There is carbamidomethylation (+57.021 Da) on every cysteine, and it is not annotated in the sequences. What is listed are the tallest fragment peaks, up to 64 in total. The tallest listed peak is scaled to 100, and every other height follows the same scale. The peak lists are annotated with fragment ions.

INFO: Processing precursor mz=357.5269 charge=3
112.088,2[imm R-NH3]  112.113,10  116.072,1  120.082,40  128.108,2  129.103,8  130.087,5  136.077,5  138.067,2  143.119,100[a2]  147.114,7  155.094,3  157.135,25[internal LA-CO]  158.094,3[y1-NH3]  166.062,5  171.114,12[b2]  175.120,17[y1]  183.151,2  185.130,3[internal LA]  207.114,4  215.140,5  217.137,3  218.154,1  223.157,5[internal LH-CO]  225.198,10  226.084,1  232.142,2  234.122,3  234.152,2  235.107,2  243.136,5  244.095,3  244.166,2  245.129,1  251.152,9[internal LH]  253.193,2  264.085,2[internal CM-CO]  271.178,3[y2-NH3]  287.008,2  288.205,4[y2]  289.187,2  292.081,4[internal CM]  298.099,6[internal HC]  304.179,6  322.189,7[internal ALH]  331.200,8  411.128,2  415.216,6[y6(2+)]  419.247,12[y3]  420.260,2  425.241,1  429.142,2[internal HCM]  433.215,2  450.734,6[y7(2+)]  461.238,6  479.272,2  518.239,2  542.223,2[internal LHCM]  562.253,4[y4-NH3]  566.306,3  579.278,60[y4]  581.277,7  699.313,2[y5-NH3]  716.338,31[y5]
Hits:
- GLALHCMIR, high
Calculated monoisotopic mass: 1069.5525 Da
Mass error: +5.9 ppm
Explained intensity: 64%
Species: Bombyx mori
Observed mass: 1069.559 Da
Stretches of unproven order: G1-L2

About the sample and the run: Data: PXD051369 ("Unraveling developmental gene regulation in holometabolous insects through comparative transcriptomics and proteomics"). Sampled organism(s): Bombyx mori. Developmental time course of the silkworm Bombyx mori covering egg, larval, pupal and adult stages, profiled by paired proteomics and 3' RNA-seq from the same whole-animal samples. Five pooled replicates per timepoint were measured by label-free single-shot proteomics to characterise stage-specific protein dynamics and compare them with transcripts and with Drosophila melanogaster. The sample: material: whole animal; time: egg, freshly laid (white); stage: egg. Cleaved with trypsin. Mass spectrometer: Orbitrap Exploris 480. Fragmentation method: HCD.